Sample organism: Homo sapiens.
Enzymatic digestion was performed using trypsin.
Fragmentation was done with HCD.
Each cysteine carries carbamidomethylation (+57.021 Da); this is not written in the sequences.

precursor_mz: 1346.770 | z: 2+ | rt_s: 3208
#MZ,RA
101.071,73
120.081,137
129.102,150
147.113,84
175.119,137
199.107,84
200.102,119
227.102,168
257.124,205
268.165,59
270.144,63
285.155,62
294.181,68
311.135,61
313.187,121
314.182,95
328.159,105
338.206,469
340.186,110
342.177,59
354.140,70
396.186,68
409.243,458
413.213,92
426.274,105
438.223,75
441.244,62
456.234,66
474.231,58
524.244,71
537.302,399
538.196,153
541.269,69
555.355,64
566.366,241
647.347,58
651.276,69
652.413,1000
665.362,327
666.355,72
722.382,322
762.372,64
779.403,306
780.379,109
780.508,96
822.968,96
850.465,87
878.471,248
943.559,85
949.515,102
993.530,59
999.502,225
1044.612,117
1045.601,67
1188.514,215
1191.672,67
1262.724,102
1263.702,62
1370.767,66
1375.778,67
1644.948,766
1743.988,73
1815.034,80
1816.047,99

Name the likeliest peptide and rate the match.
[-17.0265]-QLLAQQGGVAVPATLAFTYKPPGLLR (confident)

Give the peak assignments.
imm Q (101.071); imm F (120.081); y1 (175.119); int AQ (200.102); int QQ (257.124); int AVP (268.165); int PAT (270.144); int GGVA (285.155); int LAQ (313.187); int AQQ (328.159); b3 (338.206); int QGGV (342.177); b4 (409.243); int LAQQ (441.244); b5 (537.302); y5 (555.355); b6-H2O (647.347); y6 (652.413); b6 (665.362); b7 (722.382); b8-NH3 (762.372); b8 (779.403); y7 (780.508); y15²⁺ (822.968); b9 (878.471); y8 (943.559); b10 (949.515); y9 (1044.612); y10 (1191.672); y11 (1262.724); y15 (1644.948); y16 (1743.988); y17 (1815.034); y17+i (1816.047)